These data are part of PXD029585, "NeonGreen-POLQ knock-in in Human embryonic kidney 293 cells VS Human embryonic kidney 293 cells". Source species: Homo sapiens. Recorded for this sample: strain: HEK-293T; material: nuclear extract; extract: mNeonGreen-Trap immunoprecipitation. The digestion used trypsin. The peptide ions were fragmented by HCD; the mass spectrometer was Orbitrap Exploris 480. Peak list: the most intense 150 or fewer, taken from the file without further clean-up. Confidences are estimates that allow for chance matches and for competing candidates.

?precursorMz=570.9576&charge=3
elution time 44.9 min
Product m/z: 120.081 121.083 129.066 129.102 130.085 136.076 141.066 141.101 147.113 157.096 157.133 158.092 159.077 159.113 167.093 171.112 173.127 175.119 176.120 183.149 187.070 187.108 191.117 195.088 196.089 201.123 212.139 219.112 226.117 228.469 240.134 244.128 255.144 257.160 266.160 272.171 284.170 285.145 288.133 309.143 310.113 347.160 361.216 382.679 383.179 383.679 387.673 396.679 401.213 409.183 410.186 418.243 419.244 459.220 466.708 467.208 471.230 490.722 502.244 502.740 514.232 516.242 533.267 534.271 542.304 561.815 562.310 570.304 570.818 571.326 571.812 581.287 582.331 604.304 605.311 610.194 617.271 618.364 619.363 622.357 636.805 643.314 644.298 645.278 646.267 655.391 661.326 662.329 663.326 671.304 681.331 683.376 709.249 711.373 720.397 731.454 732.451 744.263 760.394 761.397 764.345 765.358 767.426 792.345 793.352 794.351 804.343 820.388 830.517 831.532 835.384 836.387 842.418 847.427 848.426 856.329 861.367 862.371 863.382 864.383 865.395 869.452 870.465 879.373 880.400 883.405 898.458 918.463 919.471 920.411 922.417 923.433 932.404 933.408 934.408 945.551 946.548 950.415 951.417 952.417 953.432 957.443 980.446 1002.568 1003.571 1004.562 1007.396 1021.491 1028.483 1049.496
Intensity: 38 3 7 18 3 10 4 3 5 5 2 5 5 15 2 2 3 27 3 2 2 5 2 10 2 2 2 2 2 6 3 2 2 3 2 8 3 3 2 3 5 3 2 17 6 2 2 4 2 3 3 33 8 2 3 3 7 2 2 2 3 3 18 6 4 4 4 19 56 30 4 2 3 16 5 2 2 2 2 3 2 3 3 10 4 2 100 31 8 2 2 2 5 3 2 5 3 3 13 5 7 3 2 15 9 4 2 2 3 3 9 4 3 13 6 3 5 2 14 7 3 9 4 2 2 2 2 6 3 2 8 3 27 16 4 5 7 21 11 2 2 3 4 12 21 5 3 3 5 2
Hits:
- RDAQVIADMEAQVHK (0.90)
PTMs: none
Chemical formula: C71H119N23O24S
Monoisotopic mass: 1709.8519 Da
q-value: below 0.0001
Protein match: Centrosomal protein of 112 kDa (CEP112, Q8N8E3)
Protein's organism: Homo sapiens
Annotated peaks:
m/z 147.113: y(1)
m/z 284.170: y(2)
m/z 582.331: y(5)
m/z 711.373: y(6)
m/z 842.418: y(7)
m/z 957.443: y(8)
m/z 1028.483: y(9)
m/z 471.230: b(4)
m/z 683.376: b(6)
m/z 869.452: b(8)
m/z 129.102: y(1)-H2O
m/z 130.085: y(1)-NH3
m/z 266.160: y(2)-H2O
m/z 655.391: a(6)
Likely also present: AGGGRDMFASVGADGSVR, charge 3, m/z 570.61; its peaks: b(2) 129.066, y(1) 175.119, y(3) 361.216, y(4) 418.243, b(6) 514.232, y(5) 533.267, y(6) 604.304, b(7) 645.278, y(7) 661.326, y(8) 760.394, b(8) 792.345, y(9) 847.427, b(9) 863.382, y(10) 918.463, b(10) 950.415